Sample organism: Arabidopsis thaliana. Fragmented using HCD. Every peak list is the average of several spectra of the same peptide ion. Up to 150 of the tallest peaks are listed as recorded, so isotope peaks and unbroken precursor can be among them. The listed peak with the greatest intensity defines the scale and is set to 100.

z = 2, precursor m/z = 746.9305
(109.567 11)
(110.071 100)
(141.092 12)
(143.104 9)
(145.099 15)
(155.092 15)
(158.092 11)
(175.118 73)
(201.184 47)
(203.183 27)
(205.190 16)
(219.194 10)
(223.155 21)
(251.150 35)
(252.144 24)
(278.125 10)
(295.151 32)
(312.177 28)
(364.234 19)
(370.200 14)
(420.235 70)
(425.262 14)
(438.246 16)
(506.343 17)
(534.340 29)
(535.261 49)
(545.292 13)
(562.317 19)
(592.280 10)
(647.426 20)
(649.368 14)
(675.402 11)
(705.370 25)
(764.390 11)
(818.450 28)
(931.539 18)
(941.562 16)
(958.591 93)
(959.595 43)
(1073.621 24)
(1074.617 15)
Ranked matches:
* (+304.21)-DN(+0.98)GLLLHIHR, 0.99
Modifications: an iTRAQ 8-plex tag on the N-terminus and deamidation on N2 | Chemical formula: C59[13C]7H109N20[15N]O18 | Calculated mass: 1491.8465 Da | Share of listed intensity explained: 71% | Bonds covered: 9 of 9 | From protein: Ribulose bisphosphate carboxylase large chain (rbcL, O03042) | Species: Arabidopsis thaliana
Peak annotations: imm. H = 110.071, y1-NH3+ = 158.092, y1+ = 175.118, int LH-CO = 223.155, int LH = 251.150, y2-NH3+ = 295.151, y2+ = 312.177, int LLH = 364.234, b1+ = 420.235, y3+ = 425.262, b2+ = 535.261, y4-NH3+ = 545.292, y4+ = 562.317, b3+ = 592.280, y5+ = 675.402, b4+ = 705.370, b5+ = 818.450, b6+ = 931.539, y8-NH3+ = 941.562, y8+ = 958.591, y8+ iso1 = 959.595, y9+ = 1073.621, y9+ iso1 = 1074.617